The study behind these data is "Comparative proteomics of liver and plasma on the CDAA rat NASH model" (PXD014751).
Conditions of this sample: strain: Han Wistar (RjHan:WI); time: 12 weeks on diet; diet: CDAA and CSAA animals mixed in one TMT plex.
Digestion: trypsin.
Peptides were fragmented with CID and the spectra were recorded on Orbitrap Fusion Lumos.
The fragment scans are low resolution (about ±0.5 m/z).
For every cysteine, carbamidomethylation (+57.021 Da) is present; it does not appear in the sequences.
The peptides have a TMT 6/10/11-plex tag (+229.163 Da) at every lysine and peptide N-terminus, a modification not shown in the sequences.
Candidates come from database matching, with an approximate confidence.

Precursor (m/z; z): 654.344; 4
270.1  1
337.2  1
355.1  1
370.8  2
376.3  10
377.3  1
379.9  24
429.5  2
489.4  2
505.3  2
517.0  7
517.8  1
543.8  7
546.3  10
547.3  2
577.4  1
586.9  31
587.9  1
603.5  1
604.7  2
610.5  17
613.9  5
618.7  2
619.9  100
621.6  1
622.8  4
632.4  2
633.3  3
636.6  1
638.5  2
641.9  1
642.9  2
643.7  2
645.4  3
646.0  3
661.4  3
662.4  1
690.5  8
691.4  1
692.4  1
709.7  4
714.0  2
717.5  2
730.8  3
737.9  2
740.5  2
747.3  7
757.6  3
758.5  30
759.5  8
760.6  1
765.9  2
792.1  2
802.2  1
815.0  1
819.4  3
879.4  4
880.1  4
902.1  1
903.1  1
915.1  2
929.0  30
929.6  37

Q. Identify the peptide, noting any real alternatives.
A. DCAVKPCHSDEVPDGIK
ID confidence: firm
Competing matches: -

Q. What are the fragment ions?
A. y1 at 376.3 | y3 at 546.3 | y4 at 661.4 | y5 at 758.5 | y5^2 at 379.9 | b5^2 at 517.0 | b7^2 at 645.4 | b8^2 at 714.0 | b11^2 at 879.4 | b11^3 at 586.9 | b12^2 at 929.0 | b12^3 at 619.9 | y1 iso1 at 377.3 | y3 iso1 at 547.3 | y4 iso1 at 662.4 | y5 iso1 at 759.5

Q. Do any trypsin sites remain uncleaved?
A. Zero.

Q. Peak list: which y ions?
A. y1, y3, y4 and y5.

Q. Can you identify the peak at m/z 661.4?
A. The ion y4 accounts for m/z 661.4: the last 4 residues (DGIK), charge 1+.